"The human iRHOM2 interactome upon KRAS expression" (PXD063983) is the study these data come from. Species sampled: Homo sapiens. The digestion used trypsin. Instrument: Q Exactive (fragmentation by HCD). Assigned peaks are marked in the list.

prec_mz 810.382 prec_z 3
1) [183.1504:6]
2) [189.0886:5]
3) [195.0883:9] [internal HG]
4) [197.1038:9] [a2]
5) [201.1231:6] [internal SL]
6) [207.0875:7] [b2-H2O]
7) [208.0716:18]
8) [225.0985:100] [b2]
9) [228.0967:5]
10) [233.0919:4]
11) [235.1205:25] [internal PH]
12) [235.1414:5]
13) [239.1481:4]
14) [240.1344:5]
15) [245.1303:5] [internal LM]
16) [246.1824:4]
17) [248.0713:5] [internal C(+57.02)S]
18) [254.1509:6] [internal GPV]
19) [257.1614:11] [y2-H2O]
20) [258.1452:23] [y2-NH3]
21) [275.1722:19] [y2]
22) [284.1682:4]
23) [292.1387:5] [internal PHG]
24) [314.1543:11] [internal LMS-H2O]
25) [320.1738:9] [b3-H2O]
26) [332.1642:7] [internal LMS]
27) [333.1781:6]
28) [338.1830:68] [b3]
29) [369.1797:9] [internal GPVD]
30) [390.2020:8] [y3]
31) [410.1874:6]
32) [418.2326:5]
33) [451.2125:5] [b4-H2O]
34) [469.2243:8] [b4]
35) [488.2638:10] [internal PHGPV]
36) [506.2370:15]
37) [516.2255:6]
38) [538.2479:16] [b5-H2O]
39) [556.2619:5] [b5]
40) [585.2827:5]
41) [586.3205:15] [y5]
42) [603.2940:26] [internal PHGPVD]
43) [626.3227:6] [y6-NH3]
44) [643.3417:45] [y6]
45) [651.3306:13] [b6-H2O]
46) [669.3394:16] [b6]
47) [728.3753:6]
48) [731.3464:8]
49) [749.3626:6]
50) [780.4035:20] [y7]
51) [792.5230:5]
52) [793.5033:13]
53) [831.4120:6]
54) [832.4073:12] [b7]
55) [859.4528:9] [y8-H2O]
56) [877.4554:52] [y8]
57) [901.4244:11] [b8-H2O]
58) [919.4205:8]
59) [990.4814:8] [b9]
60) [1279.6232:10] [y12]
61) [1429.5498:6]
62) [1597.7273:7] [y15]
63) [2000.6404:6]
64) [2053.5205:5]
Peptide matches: {"SHLMSLYSAC(+57.02)SSEVPHGPVDQK": "high, 99%"}
Modified residues: carbamidomethylation on C10
Monoisotopic mass: 2428.1151 Da
Intensity explained: 79%
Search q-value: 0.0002
Organism: Homo sapiens
Residues whose order the peaks leave open: S1-H2, S8-A9, S11-V14, P18-V19, Q21-K22